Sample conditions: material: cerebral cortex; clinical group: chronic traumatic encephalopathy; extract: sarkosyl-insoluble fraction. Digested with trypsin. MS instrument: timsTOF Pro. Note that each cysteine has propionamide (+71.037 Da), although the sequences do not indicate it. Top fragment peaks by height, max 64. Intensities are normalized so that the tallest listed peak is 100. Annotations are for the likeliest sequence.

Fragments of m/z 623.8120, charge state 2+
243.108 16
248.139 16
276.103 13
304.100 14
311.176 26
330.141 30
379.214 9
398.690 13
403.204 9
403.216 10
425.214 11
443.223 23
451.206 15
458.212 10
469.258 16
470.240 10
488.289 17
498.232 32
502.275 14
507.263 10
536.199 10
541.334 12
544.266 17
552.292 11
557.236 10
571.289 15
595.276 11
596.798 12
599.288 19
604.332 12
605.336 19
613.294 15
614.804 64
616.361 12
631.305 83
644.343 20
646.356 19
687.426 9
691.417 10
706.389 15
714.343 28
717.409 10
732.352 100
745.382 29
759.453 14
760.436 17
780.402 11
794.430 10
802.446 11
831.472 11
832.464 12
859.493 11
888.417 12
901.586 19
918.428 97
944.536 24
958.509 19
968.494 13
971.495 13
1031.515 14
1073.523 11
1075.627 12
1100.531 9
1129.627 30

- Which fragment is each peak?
  243.108: y2 +SH, 330.141: y3 +S, 443.223: y4 +I, 544.266: y5 +T, 631.305: y6 +S, 732.352: y7 +T, 918.428: y8 +W, 1031.515: y9 +I, 425.214: y4-18, 613.294: y6-18, 714.343: y7-18, 1100.531: y10-18, 498.232: b4-17, 599.288: b5-17, 1073.523: b10-18, 614.804: prec-18^2+, 403.216: internal-TSTI

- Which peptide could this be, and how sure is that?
  QSIWTSTISSH - 99%

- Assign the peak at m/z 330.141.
  The ion y3 gives the peak at m/z 330.141; it corresponds to the last 3 residues (SSH), charge 1+.

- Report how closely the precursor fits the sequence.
  Computed m/z 623.8068, giving +8.4 ppm error.